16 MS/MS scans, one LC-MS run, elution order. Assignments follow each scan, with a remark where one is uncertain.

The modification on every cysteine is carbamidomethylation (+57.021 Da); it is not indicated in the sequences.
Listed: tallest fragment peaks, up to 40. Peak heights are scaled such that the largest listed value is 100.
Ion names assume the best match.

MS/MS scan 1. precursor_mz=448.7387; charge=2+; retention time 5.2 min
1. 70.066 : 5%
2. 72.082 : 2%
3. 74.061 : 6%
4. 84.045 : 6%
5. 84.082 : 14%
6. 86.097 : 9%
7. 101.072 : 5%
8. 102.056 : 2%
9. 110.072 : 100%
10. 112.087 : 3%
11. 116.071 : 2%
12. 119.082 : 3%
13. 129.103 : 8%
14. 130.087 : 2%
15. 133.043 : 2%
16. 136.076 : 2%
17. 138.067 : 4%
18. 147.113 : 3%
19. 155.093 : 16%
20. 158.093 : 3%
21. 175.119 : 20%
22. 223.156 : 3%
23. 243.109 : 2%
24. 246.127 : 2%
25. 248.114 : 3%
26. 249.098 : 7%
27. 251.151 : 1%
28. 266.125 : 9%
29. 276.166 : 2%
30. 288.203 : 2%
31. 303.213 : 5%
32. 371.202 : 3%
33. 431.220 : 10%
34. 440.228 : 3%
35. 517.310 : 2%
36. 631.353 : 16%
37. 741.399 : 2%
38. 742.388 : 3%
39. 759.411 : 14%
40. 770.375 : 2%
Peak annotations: 175.119: y1; 288.203: y2; 517.310: y4; 631.353: y5; 759.411: y6; 266.125: b2; 158.093: y1-17; 741.399: y6-18; 742.388: y6-17; 371.202: y6-18^2+; 248.114: b2-18; 249.098: b2-17; 440.228: prec-17^2+; 243.109: int(QN); 74.061: Imm-T; 84.045: Imm-Q-17; 86.097: Imm-L/I; 101.072: Imm-Q; 110.072: Imm-H; 112.087: Imm-R-17
Interpretation: HQNQTLR
Estimated confidence: almost certain
PTMs: none
Monoisotopic mass: 895.4624 Da
Protein: Cation-independent mannose-6-phosphate receptor (Igf2r, Q07113)
Position in protein: 393-399

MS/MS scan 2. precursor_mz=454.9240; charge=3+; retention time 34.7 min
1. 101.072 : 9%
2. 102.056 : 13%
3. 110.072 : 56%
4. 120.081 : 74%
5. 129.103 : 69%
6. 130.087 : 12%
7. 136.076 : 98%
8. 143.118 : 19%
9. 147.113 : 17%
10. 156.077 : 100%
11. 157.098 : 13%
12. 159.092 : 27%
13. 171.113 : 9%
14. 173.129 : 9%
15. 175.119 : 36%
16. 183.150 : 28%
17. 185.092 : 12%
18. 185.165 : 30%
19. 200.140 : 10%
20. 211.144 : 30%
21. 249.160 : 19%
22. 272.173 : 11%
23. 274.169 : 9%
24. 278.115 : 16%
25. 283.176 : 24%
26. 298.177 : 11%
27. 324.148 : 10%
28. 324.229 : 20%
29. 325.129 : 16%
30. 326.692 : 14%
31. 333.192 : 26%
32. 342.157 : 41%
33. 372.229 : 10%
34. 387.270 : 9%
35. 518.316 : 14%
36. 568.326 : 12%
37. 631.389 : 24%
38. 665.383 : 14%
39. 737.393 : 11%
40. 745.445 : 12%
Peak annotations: 156.077: y1; 342.157: y2; 568.326: y4; 665.383: y5; 333.192: y5^2+; 324.148: y2-18; 101.072: a1; 298.177: int(SPL); 324.229: int(PLL); 110.072: Imm-H; 159.092: Imm-W
Interpretation: QAKPSVSPLLWH
Estimated confidence: highly likely
PTMs: none
Monoisotopic mass: 1361.7456 Da
Protein: Laminin subunit alpha-5 (Lama5, Q61001)
Position in protein: 3707-3718

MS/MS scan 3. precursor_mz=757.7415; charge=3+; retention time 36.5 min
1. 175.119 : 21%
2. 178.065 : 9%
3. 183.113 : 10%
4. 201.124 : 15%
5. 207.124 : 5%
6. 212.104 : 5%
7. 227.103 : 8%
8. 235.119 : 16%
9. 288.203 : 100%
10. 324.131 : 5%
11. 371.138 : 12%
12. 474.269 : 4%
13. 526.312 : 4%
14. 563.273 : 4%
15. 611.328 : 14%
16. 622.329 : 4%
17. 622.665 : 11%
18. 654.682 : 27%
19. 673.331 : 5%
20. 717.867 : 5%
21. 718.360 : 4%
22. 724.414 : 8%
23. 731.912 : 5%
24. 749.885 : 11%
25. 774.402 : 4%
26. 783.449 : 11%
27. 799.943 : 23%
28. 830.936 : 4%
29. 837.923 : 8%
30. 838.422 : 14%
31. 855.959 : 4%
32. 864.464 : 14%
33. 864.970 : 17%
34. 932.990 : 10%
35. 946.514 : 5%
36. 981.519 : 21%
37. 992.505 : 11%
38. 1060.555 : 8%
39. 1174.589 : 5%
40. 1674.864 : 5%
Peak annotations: 175.119: y1; 288.203: y2; 474.269: y4; 611.328: y5; 724.414: y6; 799.943: y13^2+; 864.464: y14^2+; 932.990: y15^2+; 981.519: y16^2+; 654.682: y16^3+; 673.331: b6; 717.867: b12^2+; 774.402: b13^2+; 830.936: b14^2+; 992.505: b17^2+; 855.959: y14-17^2+; 183.113: a2; 207.124: int(PH-28); 227.103: int(PE); 235.119: int(PH); 324.131: int(HAD); 864.970: y14^2+ isotope
Interpretation: [Gln->pyro-Glu]-QVVPHEHRPEIELLHADLR
Estimated confidence: almost certain
PTMs: cyclisation to pyroglutamate on the N-terminus
Monoisotopic mass: 2270.1920 Da
Protein: Laminin subunit alpha-5 (Lama5, Q61001)
Position in protein: 1666-1684

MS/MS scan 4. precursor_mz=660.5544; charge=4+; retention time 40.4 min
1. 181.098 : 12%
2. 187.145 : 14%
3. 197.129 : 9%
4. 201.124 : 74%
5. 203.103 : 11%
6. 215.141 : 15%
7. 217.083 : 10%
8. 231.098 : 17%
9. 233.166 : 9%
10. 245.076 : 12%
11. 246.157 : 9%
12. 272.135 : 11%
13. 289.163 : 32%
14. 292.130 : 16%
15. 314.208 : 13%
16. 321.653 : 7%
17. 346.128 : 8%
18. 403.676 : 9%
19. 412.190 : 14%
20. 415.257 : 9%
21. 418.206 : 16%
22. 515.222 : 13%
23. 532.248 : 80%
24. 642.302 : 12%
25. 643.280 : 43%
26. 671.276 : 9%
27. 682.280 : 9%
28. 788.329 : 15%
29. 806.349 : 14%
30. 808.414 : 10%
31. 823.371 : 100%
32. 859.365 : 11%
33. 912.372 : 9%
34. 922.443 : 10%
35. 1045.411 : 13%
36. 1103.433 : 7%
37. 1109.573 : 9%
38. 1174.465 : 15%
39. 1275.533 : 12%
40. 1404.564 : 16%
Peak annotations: 289.163: y2; 418.206: y3; 532.248: y4; 823.371: y6; 412.190: y6^2+; 922.443: y7; 201.124: b2; 314.208: b3; 415.257: b4; 272.135: y2-17; 515.222: y4-17; 642.302: y5-18; 643.280: y5-17; 321.653: y5-18^2+; 806.349: y6-17; 403.676: y6-17^2+; 187.145: int(LT-28); 197.129: int(LT-18); 203.103: int(TE-28); 215.141: int(LT); 217.083: int(TD); 231.098: int(TE); 245.076: int(DE); 292.130: int(YQ); 346.128: int(TDE)
Interpretation: SLLTEADAGHTEFTDEVYQNENR
Estimated confidence: highly likely
PTMs: none
Monoisotopic mass: 2638.1783 Da
Protein: Myoferlin (Myof, Q69ZN7)
Position in protein: 905-927

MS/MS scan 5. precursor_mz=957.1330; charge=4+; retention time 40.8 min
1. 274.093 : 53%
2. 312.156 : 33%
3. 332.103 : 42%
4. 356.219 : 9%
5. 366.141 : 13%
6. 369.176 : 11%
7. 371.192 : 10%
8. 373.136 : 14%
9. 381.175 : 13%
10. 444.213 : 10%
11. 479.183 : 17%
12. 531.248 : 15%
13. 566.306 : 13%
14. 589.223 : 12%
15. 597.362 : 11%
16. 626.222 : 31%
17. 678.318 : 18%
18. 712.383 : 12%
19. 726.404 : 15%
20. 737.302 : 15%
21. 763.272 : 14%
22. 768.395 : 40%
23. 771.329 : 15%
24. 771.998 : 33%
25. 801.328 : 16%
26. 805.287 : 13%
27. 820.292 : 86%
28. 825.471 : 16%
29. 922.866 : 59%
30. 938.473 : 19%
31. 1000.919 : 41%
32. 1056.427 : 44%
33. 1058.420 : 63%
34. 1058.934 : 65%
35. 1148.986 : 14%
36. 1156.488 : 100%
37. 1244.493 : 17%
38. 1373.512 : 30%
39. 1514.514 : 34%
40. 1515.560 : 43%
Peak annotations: 626.222: y4; 763.272: y5; 820.292: y6; 479.183: y7^2+; 1056.427: y8; 1244.493: y10; 1373.512: y11; 801.328: y13^2+; 922.866: y15^2+; 1000.919: y17^2+; 1058.420: y18^2+; 1156.488: y20^2+; 771.329: y20^3+; 332.103: b3; 1514.514: b13; 312.156: int(PVD); 369.176: int(PVDG); 371.192: int(VDGV); 373.136: int(NEE)
Interpretation: GNCFCYGHASECAPVDGVNEEVEGMVHGHCMCR
Estimated confidence: highly likely
PTMs: only the fixed ones
Monoisotopic mass: 3824.4775 Da
Protein: Laminin subunit beta-1 (Lamb1, P02469)
Position in protein: 269-301

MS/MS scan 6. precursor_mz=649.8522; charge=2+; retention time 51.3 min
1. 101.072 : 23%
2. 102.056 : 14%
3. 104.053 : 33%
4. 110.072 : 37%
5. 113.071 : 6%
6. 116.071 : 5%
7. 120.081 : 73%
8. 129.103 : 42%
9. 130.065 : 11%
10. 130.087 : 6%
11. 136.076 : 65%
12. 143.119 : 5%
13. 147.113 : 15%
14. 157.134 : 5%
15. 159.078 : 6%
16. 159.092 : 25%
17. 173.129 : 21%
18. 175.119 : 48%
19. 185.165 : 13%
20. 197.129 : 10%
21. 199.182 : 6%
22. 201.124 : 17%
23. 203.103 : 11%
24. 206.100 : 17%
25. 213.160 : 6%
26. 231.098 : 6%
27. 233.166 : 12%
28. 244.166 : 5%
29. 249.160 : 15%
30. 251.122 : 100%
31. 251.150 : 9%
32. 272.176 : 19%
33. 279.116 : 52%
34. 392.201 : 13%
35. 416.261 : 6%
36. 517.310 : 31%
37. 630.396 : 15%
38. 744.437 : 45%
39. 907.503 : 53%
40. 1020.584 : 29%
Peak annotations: 175.119: y1; 416.261: y3; 517.310: y4; 630.396: y5; 744.437: y6; 907.503: y7; 1020.584: y8; 279.116: b2; 392.201: b3; 251.122: a2; 101.072: Imm-Q; 104.053: Imm-M; 120.081: Imm-F; 136.076: Imm-Y
Interpretation: MFLYNLTLQR
Estimated confidence: almost certain
PTMs: none
Monoisotopic mass: 1297.6853 Da
Protein: Splicing factor 3B subunit 3 (Sf3b3, Q921M3)
Position in protein: 1-10

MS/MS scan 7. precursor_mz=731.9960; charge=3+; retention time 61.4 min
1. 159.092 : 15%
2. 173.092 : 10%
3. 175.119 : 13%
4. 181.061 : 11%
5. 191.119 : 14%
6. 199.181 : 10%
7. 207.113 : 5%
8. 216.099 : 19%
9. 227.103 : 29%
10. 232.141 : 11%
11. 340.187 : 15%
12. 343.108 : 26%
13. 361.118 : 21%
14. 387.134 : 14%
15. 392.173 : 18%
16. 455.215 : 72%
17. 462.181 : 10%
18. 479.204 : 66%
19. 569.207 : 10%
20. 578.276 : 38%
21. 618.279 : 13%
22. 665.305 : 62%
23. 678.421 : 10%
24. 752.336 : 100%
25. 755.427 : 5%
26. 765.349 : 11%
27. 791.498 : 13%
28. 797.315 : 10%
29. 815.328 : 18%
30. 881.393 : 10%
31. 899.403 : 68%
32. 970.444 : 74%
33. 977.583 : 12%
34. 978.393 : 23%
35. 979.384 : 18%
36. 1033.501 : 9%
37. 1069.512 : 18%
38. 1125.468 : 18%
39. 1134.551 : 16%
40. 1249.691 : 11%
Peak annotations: 175.119: y1; 232.141: y2; 392.173: y3; 479.204: y4; 578.276: y5; 665.305: y6; 752.336: y7; 899.403: y8; 970.444: y9; 1069.512: y10; 361.118: b3; 815.328: b7; 978.393: b8; 1125.468: b9; 462.181: y4-17; 881.393: y8-18; 343.108: b3-18; 569.207: b5-18; 797.315: b7-18; 173.092: a2; 227.103: int(PE); 340.187: int(PEL); 387.134: int(CPE); 455.215: int(PELD); 618.279: int(PELDY); 765.349: int(PELDYF)
Interpretation: EACPELDYFVAFSSVSCGR
Estimated confidence: almost certain
PTMs: only the fixed ones
Monoisotopic mass: 2192.9507 Da
Protein: Fatty acid synthase (Fasn, P19096)
Position in protein: 2001-2019

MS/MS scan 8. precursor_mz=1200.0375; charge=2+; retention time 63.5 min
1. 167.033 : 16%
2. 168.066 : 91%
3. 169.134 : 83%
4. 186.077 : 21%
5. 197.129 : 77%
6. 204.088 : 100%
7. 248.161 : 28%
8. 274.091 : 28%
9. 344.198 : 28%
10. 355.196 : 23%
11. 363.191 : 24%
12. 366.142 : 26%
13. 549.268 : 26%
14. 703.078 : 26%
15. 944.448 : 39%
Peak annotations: 248.161: y2; 363.191: y3; 549.268: y4; 944.448: y7
Interpretation: GEPVFTGEVDCTYFFTWDTK
Estimated confidence: about even

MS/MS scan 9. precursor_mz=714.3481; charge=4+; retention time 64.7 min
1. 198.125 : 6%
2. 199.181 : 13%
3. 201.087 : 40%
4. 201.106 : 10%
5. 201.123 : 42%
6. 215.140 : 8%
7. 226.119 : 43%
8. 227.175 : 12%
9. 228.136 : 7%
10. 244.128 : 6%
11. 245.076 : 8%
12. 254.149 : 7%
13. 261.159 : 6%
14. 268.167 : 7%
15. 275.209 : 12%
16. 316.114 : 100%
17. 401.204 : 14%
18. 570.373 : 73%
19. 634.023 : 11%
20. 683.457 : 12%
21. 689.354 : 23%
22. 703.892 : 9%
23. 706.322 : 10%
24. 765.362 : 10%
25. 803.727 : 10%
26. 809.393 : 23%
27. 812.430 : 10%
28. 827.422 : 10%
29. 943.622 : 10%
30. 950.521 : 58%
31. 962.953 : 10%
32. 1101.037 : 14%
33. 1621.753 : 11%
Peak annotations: 275.209: y2; 689.354: y7; 703.892: y13^2+; 1101.037: y20^2+; 809.393: y22^3+; 201.087: b2; 316.114: b3
Interpretation: AEDIPQMDDAFSQTVKEIFGGNADKK
Estimated confidence: highly likely
PTMs: none
Monoisotopic mass: 2853.3491 Da
Protein: Myoferlin (Myof, Q69ZN7)
Position in protein: 367-392

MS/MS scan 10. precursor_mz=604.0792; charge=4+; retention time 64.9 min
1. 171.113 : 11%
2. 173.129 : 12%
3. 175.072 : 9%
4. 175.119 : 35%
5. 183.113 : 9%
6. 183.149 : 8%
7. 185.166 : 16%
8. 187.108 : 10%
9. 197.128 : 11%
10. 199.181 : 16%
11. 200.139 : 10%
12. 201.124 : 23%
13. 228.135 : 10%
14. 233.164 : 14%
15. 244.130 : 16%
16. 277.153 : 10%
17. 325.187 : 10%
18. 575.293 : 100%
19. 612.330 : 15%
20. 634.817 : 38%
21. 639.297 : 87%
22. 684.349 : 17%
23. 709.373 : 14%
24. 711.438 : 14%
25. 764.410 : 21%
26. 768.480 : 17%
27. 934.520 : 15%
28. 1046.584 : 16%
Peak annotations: 175.119: y1; 639.297: y5; 634.817: y11^2+; 684.349: y12^2+; 171.113: b2; 1046.584: b10; 575.293: y5-64
Interpretation: AVTDKFLSAIVSSVDKIPYGM[Oxidation]R
Estimated confidence: about even

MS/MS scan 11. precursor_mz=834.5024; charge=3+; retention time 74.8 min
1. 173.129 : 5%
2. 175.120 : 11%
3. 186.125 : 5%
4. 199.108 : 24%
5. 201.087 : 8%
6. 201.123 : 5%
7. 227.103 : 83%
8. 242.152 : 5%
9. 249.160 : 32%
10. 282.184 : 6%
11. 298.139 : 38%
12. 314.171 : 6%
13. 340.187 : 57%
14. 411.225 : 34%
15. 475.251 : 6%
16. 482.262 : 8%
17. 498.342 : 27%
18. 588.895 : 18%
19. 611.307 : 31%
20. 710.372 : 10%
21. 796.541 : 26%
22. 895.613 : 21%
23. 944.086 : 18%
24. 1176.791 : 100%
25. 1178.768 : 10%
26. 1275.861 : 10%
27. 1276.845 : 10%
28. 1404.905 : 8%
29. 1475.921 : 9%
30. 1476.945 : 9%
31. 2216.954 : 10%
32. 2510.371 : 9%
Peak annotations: 175.120: y1; 498.342: y4; 796.541: y7; 895.613: y8; 1176.791: y11; 588.895: y11^2+; 1275.861: y12; 1404.905: y13; 1475.921: y14; 249.160: a2; 282.184: int(LPA); 298.139: int(PAE); 314.171: int(AEI); 340.187: int(PEL); 411.225: int(ELPA); 482.262: int(PAEIA); 611.307: int(PAEIAE)
Interpretation: LYPELPAEIAEVPALVAVKPLLR
Estimated confidence: highly likely
PTMs: none
Monoisotopic mass: 2500.4669 Da
Protein: Ectopic P granules protein 5 homolog (Epg5, Q80TA9)
Position in protein: 211-233

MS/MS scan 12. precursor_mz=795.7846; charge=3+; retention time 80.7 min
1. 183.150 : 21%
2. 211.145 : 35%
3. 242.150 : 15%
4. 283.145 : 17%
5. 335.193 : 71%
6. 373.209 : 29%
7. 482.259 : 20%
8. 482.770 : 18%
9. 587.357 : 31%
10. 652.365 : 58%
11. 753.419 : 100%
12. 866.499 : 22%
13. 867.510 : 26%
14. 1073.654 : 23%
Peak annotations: 335.193: y3; 482.259: y4; 652.365: y6; 753.419: y7; 866.499: y8; 587.357: b5; 1073.654: b9; 183.150: int(PL-28); 211.145: int(PL); 242.150: int(QI)
Interpretation: KTFPLPLLYFGNQITGLFSTK
Estimated confidence: highly likely
PTMs: none
Monoisotopic mass: 2384.3144 Da
Protein: Nucleotide sugar transporter SLC35D1 (Slc35d1, A2AKQ0)
Position in protein: 108-128

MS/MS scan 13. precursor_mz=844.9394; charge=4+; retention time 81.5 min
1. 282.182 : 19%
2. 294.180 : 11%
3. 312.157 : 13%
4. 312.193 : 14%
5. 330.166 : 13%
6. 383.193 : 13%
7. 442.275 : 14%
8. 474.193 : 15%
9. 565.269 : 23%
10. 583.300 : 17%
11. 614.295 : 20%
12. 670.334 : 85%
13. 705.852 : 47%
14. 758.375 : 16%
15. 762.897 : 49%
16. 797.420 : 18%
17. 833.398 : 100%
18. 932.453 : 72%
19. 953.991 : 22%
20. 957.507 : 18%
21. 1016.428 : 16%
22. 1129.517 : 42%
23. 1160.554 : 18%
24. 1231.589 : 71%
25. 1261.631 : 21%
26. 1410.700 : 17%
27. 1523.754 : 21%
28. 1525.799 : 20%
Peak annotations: 583.300: y5; 670.334: y6; 833.398: y7; 932.453: y8; 1160.554: y10; 1261.631: y11; 1016.428: b9; 1129.517: b10; 565.269: b10^2+; 1410.700: b13; 705.852: b13^2+; 1523.754: b14; 762.897: y14-18^2+; 282.182: int(PLA); 294.180: int(PIT-18); 312.157: int(PDV); 312.193: int(PIT); 330.166: int(TEV); 383.193: int(PDVA)
Interpretation: TMTFHGHGFLPLALPDVAPITEVVYSGFGFR
Estimated confidence: highly likely
PTMs: none
Monoisotopic mass: 3375.7114 Da

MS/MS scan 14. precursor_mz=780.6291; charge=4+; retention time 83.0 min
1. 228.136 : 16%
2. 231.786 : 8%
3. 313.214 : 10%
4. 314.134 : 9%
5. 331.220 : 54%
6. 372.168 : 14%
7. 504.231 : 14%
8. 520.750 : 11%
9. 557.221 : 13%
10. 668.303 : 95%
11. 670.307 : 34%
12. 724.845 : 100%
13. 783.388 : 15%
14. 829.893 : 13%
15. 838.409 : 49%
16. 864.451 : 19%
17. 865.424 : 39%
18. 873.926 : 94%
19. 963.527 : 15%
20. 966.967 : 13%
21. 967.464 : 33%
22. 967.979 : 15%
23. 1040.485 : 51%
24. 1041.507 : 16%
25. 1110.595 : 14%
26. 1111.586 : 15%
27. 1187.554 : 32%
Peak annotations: 331.220: y2; 504.231: y8^2+; 668.303: y12^2+; 724.845: y13^2+; 838.409: y15^2+; 873.926: y16^2+; 966.967: y17^2+; 670.307: b6; 783.388: b7; 1040.485: b9; 1187.554: b10; 829.893: y15-17^2+; 228.136: int(NL); 314.134: int(PES); 372.168: int(WAN); 557.221: int(PESEN)
Interpretation: LPESENLQEFWANLIGGVDMVTDDDRR
Estimated confidence: highly likely
PTMs: none
Monoisotopic mass: 3118.4666 Da
Protein: Fatty acid synthase (Fasn, P19096)
Position in protein: 13-39

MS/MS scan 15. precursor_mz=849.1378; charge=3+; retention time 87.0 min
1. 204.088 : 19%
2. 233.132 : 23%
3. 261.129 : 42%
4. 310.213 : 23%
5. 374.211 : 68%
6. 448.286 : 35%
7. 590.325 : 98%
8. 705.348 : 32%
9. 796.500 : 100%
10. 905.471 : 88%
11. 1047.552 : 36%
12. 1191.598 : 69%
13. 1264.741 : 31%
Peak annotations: 590.325: y6; 705.348: y7; 905.471: y9; 1047.552: y11; 1191.598: y13; 261.129: b2; 374.211: b3; 796.500: b7; 310.213: b3-64; 233.132: a2
Interpretation: M[Oxidation]IILPLVVCSLVSGAASLDASSLGR
Estimated confidence: highly likely
PTMs: oxidation on M1
Monoisotopic mass: 2544.3655 Da
Protein: Neutral amino acid transporter A (Slc1a4, O35874)
Position in protein: 88-112

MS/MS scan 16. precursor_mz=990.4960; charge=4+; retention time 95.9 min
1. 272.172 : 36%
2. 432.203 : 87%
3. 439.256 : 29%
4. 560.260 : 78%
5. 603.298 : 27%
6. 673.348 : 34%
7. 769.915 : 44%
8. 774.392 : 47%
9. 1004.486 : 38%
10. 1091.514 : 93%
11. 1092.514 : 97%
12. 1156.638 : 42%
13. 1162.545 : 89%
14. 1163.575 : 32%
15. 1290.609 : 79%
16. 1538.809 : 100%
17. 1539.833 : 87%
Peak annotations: 272.172: y2; 432.203: y3; 560.260: y4; 673.348: y5; 774.392: y6; 1004.486: y8; 1091.514: y9; 1162.545: y10; 1290.609: y11; 439.256: b4; 1092.514: y9 isotope
Interpretation: IDLPLPIVASNLMIEFADFYENYQASTETLQCPR
Estimated confidence: highly likely
PTMs: only the fixed ones
Monoisotopic mass: 3957.9169 Da
Protein: E3 ubiquitin-protein ligase UBR4 (Ubr4, A2AN08)
Position in protein: 3626-3659

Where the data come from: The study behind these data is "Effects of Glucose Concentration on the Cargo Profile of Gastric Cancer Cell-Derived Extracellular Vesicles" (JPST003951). Source organism: Mus musculus. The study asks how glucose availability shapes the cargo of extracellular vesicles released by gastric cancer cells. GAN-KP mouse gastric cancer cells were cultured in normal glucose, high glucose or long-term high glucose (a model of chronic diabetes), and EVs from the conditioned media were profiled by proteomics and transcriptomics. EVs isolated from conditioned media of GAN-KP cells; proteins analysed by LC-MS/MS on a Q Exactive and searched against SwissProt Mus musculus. Sample conditions: strain: GAN-KP gastric cancer cells; material: extracellular vesicles from conditioned medium. For digestion, trypsin was used. Acquisition instrument: Q Exactive.